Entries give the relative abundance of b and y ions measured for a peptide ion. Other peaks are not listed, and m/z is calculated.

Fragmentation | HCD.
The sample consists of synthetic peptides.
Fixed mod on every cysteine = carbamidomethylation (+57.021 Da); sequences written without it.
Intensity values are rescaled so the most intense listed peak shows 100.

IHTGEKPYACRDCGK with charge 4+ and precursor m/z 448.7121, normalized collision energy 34
147.113 / 20 y_1;
204.134 / 13 y_2;
251.150 / 60 b_2;
352.198 / 5 b_3;
364.165 / 26 y_3;
376.164 / 32 y_9(3+);
409.219 / 2 b_4;
433.684 / 27 y_7(2+);
463.740 / 2 b_8(2+);
479.192 / 4 y_4;
480.883 / 8 y_12(3+);
499.259 / 2 b_9(2+);
514.566 / 23 y_13(3+);
515.216 / 51 y_8(2+);
538.262 / 6 b_5;
549.245 / 5 b_14(3+);
560.252 / 13 y_14(3+);
563.742 / 100 y_9(2+);
627.790 / 9 y_10(2+);
635.293 / 4 y_5;
720.822 / 9 y_12(2+);
771.345 / 4 y_13(2+);
795.324 / 15 y_6;
866.361 / 27 y_7;
1029.424 / 18 y_8;
1126.477 / 17 y_9

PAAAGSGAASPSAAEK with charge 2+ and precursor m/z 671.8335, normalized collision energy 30
147.113 / 11 y_1;
169.097 / 68 b_2;
240.134 / 100 b_3;
276.155 / 11 y_2;
311.171 / 55 b_4;
347.193 / 13 y_3;
368.193 / 17 b_5;
418.230 / 6 y_4;
455.225 / 15 b_6;
505.262 / 3 y_5;
512.246 / 6 b_7;
516.751 / 3 y_12(2+);
552.270 / 3 y_13(2+);
583.283 / 14 b_8;
587.789 / 8 y_14(2+);
602.314 / 52 y_6;
623.307 / 3 y_15(2+);
654.321 / 17 b_9;
689.346 / 39 y_7;
741.353 / 12 b_10;
760.384 / 37 y_8;
831.421 / 20 y_9;
888.442 / 55 y_10;
925.437 / 2 b_12;
975.474 / 35 y_11;
996.474 / 4 b_13;
1032.496 / 86 y_12;
1067.512 / 4 b_14;
1103.533 / 44 y_13;
1174.570 / 42 y_14;
1196.554 / 4 b_15;
1245.607 / 15 y_15

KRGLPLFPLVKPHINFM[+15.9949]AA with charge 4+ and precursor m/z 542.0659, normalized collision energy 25
161.092 / 32 y_2;
308.127 / 2 y_3;
333.227 / 6 b_6(2+);
406.761 / 44 b_7(2+);
451.916 / 4 y_12(3+);
455.196 / 1 y_4;
455.287 / 5 b_8(2+);
500.939 / 1 y_13(3+);
511.829 / 6 b_9(2+);
561.363 / 6 b_10(2+);
571.023 / 7 b_15(3+);
620.045 / 55 b_16(3+);
625.411 / 1 b_11(2+);
628.845 / 1 y_11(2+);
665.446 / 8 b_6;
669.057 / 100 b_17(3+);
677.371 / 29 y_12(2+);
692.736 / 51 b_18(3+);
750.905 / 3 y_13(2+);
812.514 / 17 b_7;
856.030 / 1 b_15(2+)

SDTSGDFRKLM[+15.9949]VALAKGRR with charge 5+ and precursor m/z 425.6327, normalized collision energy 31
175.119 / 26 y_1;
203.066 / 36 b_2;
258.672 / 3 y_4(2+);
294.190 / 10 y_5(2+);
304.114 / 4 b_3;
350.732 / 16 y_6(2+);
386.251 / 30 y_7(2+);
388.242 / 8 y_3;
420.264 / 6 y_11(3+);
435.785 / 25 y_8(2+);
509.303 / 10 y_9(2+);
521.321 / 60 y_13(3+);
559.663 / 11 y_14(3+);
578.670 / 62 y_15(3+);
587.374 / 15 y_5;
607.681 / 100 y_16(3+);
700.458 / 4 y_6

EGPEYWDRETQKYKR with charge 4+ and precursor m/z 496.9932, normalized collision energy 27
175.119 / 6 y_1;
187.071 / 1 b_2;
233.642 / 1 y_3(2+);
284.124 / 1 b_3;
297.690 / 1 y_4(2+);
303.214 / 1 y_2;
370.212 / 4 y_8(3+);
408.555 / 12 y_9(3+);
412.243 / 3 y_6(2+);
466.277 / 5 y_3;
470.581 / 77 y_10(3+);
476.764 / 1 y_7(2+);
524.935 / 100 y_11(3+);
554.815 / 2 y_8(2+);
567.950 / 27 y_12(3+);
594.372 / 1 y_4;
600.301 / 27 y_13(3+);
612.328 / 4 y_9(2+);
619.308 / 13 y_14(3+);
705.368 / 4 y_10(2+);
786.900 / 3 y_11(2+);
851.421 / 2 y_12(2+)

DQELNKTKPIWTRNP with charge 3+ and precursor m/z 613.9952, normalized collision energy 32
116.071 / 20 y_1;
230.114 / 3 y_2;
244.093 / 94 b_2;
337.174 / 3 y_5(2+);
373.135 / 52 b_3;
386.215 / 7 y_3;
393.716 / 4 y_6(2+);
442.243 / 56 y_7(2+);
479.254 / 2 b_8(2+);
486.219 / 8 b_4;
487.262 / 37 y_4;
506.290 / 11 y_8(2+);
527.780 / 7 b_9(2+);
556.814 / 6 y_9(2+);
584.322 / 2 b_10(2+);
600.262 / 3 b_5;
620.862 / 16 y_10(2+);
673.342 / 100 y_5;
677.883 / 30 y_11(2+);
728.357 / 3 b_6;
734.425 / 32 y_12(2+);
786.426 / 28 y_6;
798.946 / 44 y_13(2+);
805.936 / 2 b_13(2+);
829.405 / 13 b_7;
862.958 / 2 b_14(2+);
862.976 / 2 y_14(2+);
883.478 / 82 y_7;
957.500 / 8 b_8;
1011.573 / 7 y_8;
1112.621 / 8 y_9

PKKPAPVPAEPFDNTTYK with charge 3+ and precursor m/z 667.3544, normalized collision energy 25
147.113 / 5 y_1;
226.155 / 10 b_2;
310.200 / 4 b_6(2+);
354.250 / 5 b_3;
359.734 / 42 b_7(2+);
408.261 / 14 b_8(2+);
411.224 / 2 y_3;
443.779 / 25 b_9(2+);
444.709 / 2 y_7(2+);
493.235 / 77 y_8(2+);
508.300 / 99 b_10(2+);
522.340 / 5 b_5;
556.827 / 5 b_11(2+);
557.756 / 5 y_9(2+);
626.314 / 6 y_5;
630.361 / 2 b_12(2+);
641.801 / 100 y_11(2+);
687.874 / 3 b_13(2+);
718.461 / 67 b_7;
741.341 / 7 y_6;
823.907 / 4 y_15(2+);
886.551 / 5 b_9;
887.954 / 7 y_16(2+);
888.410 / 11 y_7;
952.002 / 3 y_17(2+);
985.463 / 75 y_8;
1015.594 / 23 b_10;
1114.505 / 10 y_9;
1185.542 / 8 y_10;
1282.595 / 20 y_11

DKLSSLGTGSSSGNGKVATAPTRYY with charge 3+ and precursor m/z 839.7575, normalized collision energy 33
182.081 / 3 y_1;
244.129 / 67 b_2;
345.145 / 3 y_2;
350.177 / 2 y_5(2+);
357.213 / 56 b_3;
444.245 / 21 b_4;
501.246 / 7 y_3;
531.277 / 9 b_5;
585.319 / 3 y_10(2+);
602.293 / 6 y_4;
644.361 / 14 b_6;
670.852 / 2 y_12(2+);
699.346 / 90 y_5;
699.362 / 90 y_13(2+);
742.878 / 6 y_14(2+);
770.383 / 46 y_6;
786.394 / 6 y_15(2+);
788.402 / 6 b_17(2+);
802.430 / 6 b_8;
829.910 / 7 y_16(2+);
858.421 / 18 y_17(2+);
859.452 / 8 b_9;
871.431 / 55 y_7;
908.945 / 11 y_18(2+);
909.963 / 6 b_20(2+);
937.456 / 39 y_19(2+);
942.468 / 100 y_8;
946.484 / 5 b_10;
993.998 / 12 y_20(2+);
1033.516 / 2 b_11;
1037.514 / 12 y_21(2+);
1041.536 / 62 y_9;
1081.030 / 23 y_22(2+);
1120.548 / 2 b_12;
1137.572 / 8 y_23(2+);
1169.631 / 6 y_10;
1226.653 / 10 y_11;
1291.612 / 3 b_14;
1340.696 / 3 y_12;
1397.717 / 4 y_13

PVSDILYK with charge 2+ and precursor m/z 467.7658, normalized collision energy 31
147.113 / 65 y_1;
197.128 / 41 b_2;
284.160 / 5 b_3;
310.176 / 37 y_2;
399.187 / 17 b_4;
423.260 / 14 y_3;
512.271 / 14 b_5;
536.344 / 9 y_4;
625.356 / 6 b_6;
651.371 / 7 y_5;
738.403 / 100 y_6;
837.472 / 47 y_7

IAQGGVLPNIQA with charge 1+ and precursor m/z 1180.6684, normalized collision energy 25
218.114 / 1 y_2;
313.187 / 1 b_3;
331.198 / 2 y_3;
427.230 / 1 b_5;
526.298 / 14 b_6;
542.293 / 100 y_5;
639.382 / 26 b_7;
655.377 / 24 y_6;
736.435 / 2 b_8;
811.467 / 2 y_8;
850.478 / 9 b_9;
868.489 / 5 y_9;
963.562 / 27 b_10;
996.547 / 6 y_10;
1067.584 / 1 y_11;
1091.621 / 10 b_11

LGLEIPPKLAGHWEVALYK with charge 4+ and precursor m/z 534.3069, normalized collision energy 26
147.113 / 5 y_1;
171.113 / 22 b_2;
284.197 / 3 b_3;
310.176 / 3 y_2;
413.239 / 8 b_4;
454.747 / 3 y_7(2+);
494.297 / 2 y_4;
504.617 / 1 y_13(3+);
523.277 / 1 y_8(2+);
526.324 / 2 b_5;
536.968 / 45 y_14(3+);
551.788 / 1 y_9(2+);
574.663 / 10 y_15(3+);
587.306 / 2 y_10(2+);
593.366 / 2 y_5;
613.866 / 2 b_12(2+);
617.677 / 8 y_16(3+);
643.848 / 4 y_11(2+);
655.372 / 36 y_17(3+);
674.379 / 100 y_18(3+);
707.896 / 3 y_12(2+);
722.408 / 4 y_6;
756.422 / 13 y_13(2+);
771.427 / 2 b_14(2+);
804.948 / 71 y_14(2+);
856.480 / 4 b_16(2+);
861.490 / 10 y_15(2+);
908.488 / 6 y_7;
926.012 / 7 y_16(2+);
1286.689 / 1 y_11

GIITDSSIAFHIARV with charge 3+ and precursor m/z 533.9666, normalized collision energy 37
118.086 / 6 y_1;
171.113 / 32 b_2;
274.187 / 7 y_2;
284.197 / 9 b_3;
298.187 / 15 y_5(2+);
345.224 / 25 y_3;
371.722 / 8 y_6(2+);
385.245 / 2 b_4;
407.240 / 14 y_7(2+);
458.309 / 37 y_4;
463.782 / 10 y_8(2+);
507.298 / 9 y_9(2+);
550.814 / 19 y_10(2+);
595.367 / 61 y_5;
608.328 / 13 y_11(2+);
658.852 / 17 y_12(2+);
663.856 / 3 b_13(2+);
715.394 / 6 y_13(2+);
742.436 / 65 y_6;
813.473 / 100 y_7;
926.557 / 27 y_8;
1013.589 / 20 y_9;
1100.621 / 19 y_10;
1215.648 / 13 y_11;
1316.696 / 5 y_12

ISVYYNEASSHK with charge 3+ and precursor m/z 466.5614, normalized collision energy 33
147.113 / 13 y_1;
201.123 / 43 b_2;
229.622 / 2 y_4(2+);
265.140 / 4 y_5(2+);
284.172 / 32 y_2;
300.192 / 8 b_3;
371.204 / 25 y_3;
386.683 / 5 y_7(2+);
458.236 / 56 y_4;
463.255 / 7 b_4;
468.215 / 17 y_8(2+);
529.273 / 66 y_5;
549.746 / 43 y_9(2+);
599.280 / 5 y_10(2+);
642.796 / 5 y_11(2+);
658.315 / 41 y_6;
740.361 / 2 b_6;
772.358 / 100 y_7;
935.422 / 94 y_8;
1098.485 / 62 y_9